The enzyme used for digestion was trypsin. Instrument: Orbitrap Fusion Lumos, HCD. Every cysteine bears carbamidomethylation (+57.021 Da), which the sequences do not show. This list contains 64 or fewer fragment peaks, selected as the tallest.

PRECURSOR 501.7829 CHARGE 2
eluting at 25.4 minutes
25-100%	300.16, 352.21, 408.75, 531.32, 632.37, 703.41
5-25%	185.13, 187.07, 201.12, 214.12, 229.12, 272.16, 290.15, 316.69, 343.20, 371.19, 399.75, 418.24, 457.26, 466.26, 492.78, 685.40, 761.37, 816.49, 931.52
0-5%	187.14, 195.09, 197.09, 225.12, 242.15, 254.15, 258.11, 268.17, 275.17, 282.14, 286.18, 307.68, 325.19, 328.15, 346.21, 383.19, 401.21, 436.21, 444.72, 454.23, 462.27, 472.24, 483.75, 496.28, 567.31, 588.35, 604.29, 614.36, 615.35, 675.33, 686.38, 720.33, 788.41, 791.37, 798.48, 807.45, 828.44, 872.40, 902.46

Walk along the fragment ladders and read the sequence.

In neutral form, the 2+ precursor at m/z 501.7829 has a mass of 1001.551 Da.

The y ladder begins at 19.018 (water plus a proton) and is read from the C-terminus:
y2 290.15: +271.13 = possibly D + R
y3 418.24: +128.09 = K
y4 531.32: +113.08 = L/I
y5 632.37: +101.05 = T
y6 703.41: +71.04 = A
y7 816.49: +113.08 = L/I
y8 931.52: +115.03 = D
Between the last y ion and the whole peptide (MH+): 71.04 = A

Reading from the N-terminal end, the b series starts at a proton (1.007):
b 187.07: +186.06 = possibly W, or A + D, or E + G
b 300.16: +113.09 = L/I
b 371.19: +71.03 = A
b 472.24: +101.05 = T
b 828.44: +356.20 = a gap, left open
End of the b ladder to MH+ - H2O: 156.11 = R

Between the cleavages of b 828.44 and y 290.15, by the precursor mass: 115.02 = D

Matched peptide: ADLATLKDR. Calculated mass: 1001.551 Da. These steps cannot tell L from I.

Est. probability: 0.99
Peak assignments: 290.15 y2 | 418.24 y3 | 531.32 y4 | 632.37 y5 | 316.69 y5++ | 703.41 y6 | 352.21 y6++ | 816.49 y7 | 408.75 y7++ | 931.52 y8 | 466.26 y8++ | 187.07 b2 | 300.16 b3 | 371.19 b4 | 472.24 b5 | 828.44 b8 | 614.36 y5-H2O | 615.35 y5-NH3 | 307.68 y5-H2O++ | 685.40 y6-H2O | 686.38 y6-NH3 | 343.20 y6-H2O++ | 798.48 y7-H2O | 399.75 y7-H2O++ | 457.26 y8-H2O++ | 282.14 b3-H2O | 454.23 b5-H2O | 567.31 b6-H2O | 272.16 a3 | 492.78 p-H2O++ | 185.13 LA internal | 201.12 DL-CO internal | 229.12 DL internal | 268.17 LAT-H2O internal | 286.18 LAT internal